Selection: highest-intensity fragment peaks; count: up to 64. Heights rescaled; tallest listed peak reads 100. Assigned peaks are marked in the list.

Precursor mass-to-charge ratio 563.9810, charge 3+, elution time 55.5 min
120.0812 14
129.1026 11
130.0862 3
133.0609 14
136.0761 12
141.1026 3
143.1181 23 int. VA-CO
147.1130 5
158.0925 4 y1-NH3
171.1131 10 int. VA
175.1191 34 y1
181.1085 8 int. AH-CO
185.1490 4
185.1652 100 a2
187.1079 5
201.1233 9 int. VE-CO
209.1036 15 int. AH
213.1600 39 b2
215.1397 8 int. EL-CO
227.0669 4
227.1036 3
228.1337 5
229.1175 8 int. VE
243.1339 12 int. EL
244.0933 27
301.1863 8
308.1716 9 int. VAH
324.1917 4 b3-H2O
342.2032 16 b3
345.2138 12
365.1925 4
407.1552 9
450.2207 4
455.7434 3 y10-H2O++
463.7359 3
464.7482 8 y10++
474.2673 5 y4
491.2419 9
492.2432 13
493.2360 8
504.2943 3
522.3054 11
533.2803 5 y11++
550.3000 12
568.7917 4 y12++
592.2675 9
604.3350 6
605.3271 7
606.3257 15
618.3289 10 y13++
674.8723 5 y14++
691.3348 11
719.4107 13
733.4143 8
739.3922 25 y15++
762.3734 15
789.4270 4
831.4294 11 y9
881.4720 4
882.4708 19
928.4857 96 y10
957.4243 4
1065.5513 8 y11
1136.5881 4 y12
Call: LVELVAHPGTGAAALDR
ID confidence: 0.99
Modifications: none; Chemical formula: C74H124N22O23; Calculated monoisotopic mass: 1688.9210 Da; Bonds covered: 9 of 16; Protein match: 3-hydroxyacyl-CoA dehydrogenase (Pden_5086, A1BCA2); Residues: 148-164; Species: Paracoccus denitrificans

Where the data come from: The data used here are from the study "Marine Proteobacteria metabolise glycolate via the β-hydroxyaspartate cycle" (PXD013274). Material from Paracoccus denitrificans PD1222 was analysed. Conditions of this sample: strain: PD1222; material: cells; time: mid-exponential phase; extract: SDS lysate, tryptic peptides (SP3). Protein digestion was performed with trypsin. Instrument for these spectra: Q Exactive.